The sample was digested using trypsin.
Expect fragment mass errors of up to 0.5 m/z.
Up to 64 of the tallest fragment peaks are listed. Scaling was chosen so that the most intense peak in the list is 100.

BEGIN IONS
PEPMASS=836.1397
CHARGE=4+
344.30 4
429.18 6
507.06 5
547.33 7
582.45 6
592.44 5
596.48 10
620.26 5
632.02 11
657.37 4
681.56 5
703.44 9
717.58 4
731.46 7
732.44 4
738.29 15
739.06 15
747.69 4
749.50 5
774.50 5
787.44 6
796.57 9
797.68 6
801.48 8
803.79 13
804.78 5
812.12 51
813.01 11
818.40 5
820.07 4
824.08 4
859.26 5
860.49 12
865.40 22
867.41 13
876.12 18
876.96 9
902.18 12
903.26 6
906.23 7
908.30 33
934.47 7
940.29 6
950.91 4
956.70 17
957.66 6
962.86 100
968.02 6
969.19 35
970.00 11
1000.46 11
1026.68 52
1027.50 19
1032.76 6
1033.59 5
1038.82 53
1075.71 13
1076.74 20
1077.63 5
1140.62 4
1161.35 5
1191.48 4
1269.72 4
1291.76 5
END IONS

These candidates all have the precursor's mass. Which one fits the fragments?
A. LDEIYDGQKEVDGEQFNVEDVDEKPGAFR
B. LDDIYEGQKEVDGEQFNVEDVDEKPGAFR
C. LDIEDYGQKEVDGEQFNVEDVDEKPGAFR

B, sequence LDDIYEGQKEVDGEQFNVEDVDEKPGAFR.

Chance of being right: 99%
Fragment assignments:
547.33,y5
632.02,y11 2+
738.29,y13 2+ +NV
812.12,y14 2+ +F
876.12,y15 2+ +Q
969.19,y17 2+ +GE
1026.68,y18 2+ +D
1140.62,y20 2+ +EV
865.40,y23 3+ +GQK
908.30,y24 3+ +E
962.86,y25 3+ +Y
1038.82,y27 3+ +DI
344.30,b3 +LDD
620.26,b5 +IY
749.50,b6 +E
934.47,b8 +GQ
1191.48,b10 +KE
596.48,b10 2+
703.44,b12 2+ +VD
796.57,b14 2+ +GE
860.49,b15 2+ +Q
1269.72,b22 2+
657.37,y6-H2O
803.79,y21 3+ or y14-NH3 2+
867.41,y15-NH3 2+ or y15-H2O 2+
1000.46,y9-H2O or y26 3+